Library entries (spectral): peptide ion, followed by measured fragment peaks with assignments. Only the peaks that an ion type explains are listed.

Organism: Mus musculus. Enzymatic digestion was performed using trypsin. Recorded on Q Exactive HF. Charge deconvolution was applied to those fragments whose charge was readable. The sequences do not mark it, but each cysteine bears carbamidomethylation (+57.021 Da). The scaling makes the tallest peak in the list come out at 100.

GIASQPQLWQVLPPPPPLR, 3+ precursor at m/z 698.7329
143.118=2 (a2)|159.092=4 (immonium W)|171.113=5 (b2)|175.119=5 (y1)|183.149=3 (internal LP-CO)|
195.113=2 (internal PP)|211.144=2 (internal LP)|226.119=4 (internal QP)|242.150=4 (b3)|338.711=7 (y6(2+))|
339.203=2 (internal PQL)|439.230=2 (b5-H2O)|457.240=5 (b5)|482.308=2 (y4)|579.361=21 (y5)|
653.339=5 (internal PQLWQ)|676.413=15 (y6)|752.410=5 (internal PQLWQV)|773.466=100 (y7)|886.552=3 (y8)|
1109.581=3 (b10)|1208.640=2 (b11)
Estimated confidence: 99%